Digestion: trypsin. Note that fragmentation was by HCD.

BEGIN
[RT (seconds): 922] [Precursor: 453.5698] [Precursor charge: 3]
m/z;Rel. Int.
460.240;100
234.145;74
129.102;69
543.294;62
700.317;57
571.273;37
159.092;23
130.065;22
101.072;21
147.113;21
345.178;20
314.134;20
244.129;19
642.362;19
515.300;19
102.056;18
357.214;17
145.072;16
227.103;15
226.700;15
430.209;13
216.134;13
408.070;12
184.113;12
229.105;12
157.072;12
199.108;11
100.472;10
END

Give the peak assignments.
y1 +K (147.113); y2 +S (234.145); y4 +PE (460.240); b2 +KD (244.129); b3 +I (357.214); b4 +W (543.294); b5 +V (642.362); y1-H2O (129.102); y3-H2O (345.178); y5-H2O (571.273); y6-NH3 (700.317); b2-NH3 (227.103); a2 (216.134); a4 (515.300); internal PES (314.134); Q immonium (101.072); E immonium (102.056); W immonium (159.092)

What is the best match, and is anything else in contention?
1. KDIWVQEPESK	0.99